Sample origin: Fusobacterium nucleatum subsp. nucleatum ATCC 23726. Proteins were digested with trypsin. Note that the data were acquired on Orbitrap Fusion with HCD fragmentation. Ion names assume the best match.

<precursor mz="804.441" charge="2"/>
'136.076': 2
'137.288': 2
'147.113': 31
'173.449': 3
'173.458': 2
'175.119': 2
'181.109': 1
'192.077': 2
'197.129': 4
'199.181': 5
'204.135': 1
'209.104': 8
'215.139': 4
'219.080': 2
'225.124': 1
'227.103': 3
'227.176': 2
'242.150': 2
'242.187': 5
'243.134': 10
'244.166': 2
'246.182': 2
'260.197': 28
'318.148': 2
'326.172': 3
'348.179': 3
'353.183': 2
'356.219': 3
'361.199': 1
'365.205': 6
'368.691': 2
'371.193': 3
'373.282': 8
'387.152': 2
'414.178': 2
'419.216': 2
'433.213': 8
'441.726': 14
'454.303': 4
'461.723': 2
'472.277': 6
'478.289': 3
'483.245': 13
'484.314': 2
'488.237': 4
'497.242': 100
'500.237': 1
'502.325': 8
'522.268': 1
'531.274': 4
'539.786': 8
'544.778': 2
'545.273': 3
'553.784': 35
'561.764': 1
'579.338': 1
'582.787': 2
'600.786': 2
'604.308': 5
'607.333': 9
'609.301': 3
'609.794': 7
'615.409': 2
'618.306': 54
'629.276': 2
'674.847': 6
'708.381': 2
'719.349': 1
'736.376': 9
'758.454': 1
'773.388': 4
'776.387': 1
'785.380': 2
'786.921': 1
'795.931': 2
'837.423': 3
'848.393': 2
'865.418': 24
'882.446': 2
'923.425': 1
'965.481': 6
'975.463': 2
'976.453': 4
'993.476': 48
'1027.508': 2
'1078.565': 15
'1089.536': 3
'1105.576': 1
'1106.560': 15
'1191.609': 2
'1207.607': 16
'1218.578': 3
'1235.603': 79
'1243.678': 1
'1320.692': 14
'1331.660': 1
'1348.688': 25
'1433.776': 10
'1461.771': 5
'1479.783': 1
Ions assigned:
147.113,y1
181.109,a2
199.181,int II-CO
209.104,b2
215.139,int IE-CO
225.124,int IE-H2O
227.176,int II
242.150,int QI
242.187,y2-H2O
243.134,int IE
260.197,y2
348.179,b3-NH3
353.183,int EQI-H2O
356.219,int IEI
365.205,b3
368.691,b6(2+)
371.193,int EQI
373.282,y3
387.152,int EEQ
433.213,b7(2+)
478.289,b4
484.314,y4-H2O
488.237,b8-H2O(2+)
497.242,b8(2+)
500.237,int EEQI
502.325,y4
544.778,b9-H2O(2+)
545.273,b9-NH3(2+)
553.784,b9(2+)
579.338,a5
607.333,b5
609.301,b10-H2O(2+)
609.794,b10-NH3(2+)
615.409,y5
618.306,b10(2+)
674.847,b11(2+)
708.381,a6
719.349,b6-NH3
736.376,b6
795.931,precursor-NH3(2+)
837.423,a7
848.393,b7-NH3
865.418,b7
965.481,a8
975.463,b8-H2O
976.453,b8-NH3
993.476,b8
1078.565,a9
1089.536,b9-NH3
1106.560,b9
1207.607,a10
1218.578,b10-NH3
1235.603,b10
1243.678,y10
1320.692,a11
1331.660,b11-NH3
1348.688,b11
1433.776,a12
1461.771,b12
Best hit: AHRIEEEQIEIIK (99%)
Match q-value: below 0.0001
Source protein: Glycine--tRNA ligase beta subunit (glyS, Q8RH44)
Protein positions: 93-105
Species: Fusobacterium nucleatum